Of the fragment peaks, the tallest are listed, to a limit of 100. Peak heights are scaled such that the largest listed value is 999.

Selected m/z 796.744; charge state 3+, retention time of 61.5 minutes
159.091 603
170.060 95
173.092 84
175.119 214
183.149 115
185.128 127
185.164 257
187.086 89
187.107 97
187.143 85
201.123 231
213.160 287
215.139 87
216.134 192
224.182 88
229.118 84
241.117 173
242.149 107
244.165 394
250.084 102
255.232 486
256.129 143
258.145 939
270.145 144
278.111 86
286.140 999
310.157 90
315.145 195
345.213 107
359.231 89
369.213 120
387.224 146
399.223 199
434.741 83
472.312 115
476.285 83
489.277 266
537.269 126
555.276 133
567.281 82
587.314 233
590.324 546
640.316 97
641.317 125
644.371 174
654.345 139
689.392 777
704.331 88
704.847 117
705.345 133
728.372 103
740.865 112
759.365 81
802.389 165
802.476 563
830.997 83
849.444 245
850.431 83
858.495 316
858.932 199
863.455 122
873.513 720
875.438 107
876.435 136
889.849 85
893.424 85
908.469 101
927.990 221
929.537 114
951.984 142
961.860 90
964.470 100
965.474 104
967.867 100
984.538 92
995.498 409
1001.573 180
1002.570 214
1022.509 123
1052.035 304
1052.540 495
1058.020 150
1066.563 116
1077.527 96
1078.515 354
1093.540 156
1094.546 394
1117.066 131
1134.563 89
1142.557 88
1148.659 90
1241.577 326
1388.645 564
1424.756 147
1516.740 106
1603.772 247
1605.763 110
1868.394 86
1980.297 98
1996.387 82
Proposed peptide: [Carbamidomethyl]-VELSSVISKFYNDYVQNTPK - weak, 60% / VE[Carbamidomethyl]LSSVISKFYNDYVQNTPK - very weak, 10% / something unlisted - very weak, 30%
Interpreted peaks (best match): y2 = 244.165; a2 = 258.145; b2 = 286.140; y3 = 345.213; int. LSSV = 387.224; b3 = 399.223; int. ISKF = 476.285; b5-H2O = 555.276; y5 = 587.314; b6-H2O = 654.345; y13^2+ = 802.389; y7 = 849.444; y14^2+ = 858.932; y15^2+ = 908.469; y16^2+ = 951.984; y8 = 964.470; b16^2+ = 965.474; y17^2+ = 995.498; b17^2+ = 1022.509; y18^2+ = 1052.035; y18^2+ 13C = 1052.540; y9 = 1078.515; y10 = 1241.577; y11 = 1388.645; y12 = 1516.740; y13 = 1603.772

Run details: Taxonomy: Drosophila melanogaster. Experimental condition: material: ovary; extract: streptavidin-enriched biotinylated peptides. Peptides were generated by digestion with trypsin. Spectra from Orbitrap Eclipse, fragmentation method HCD.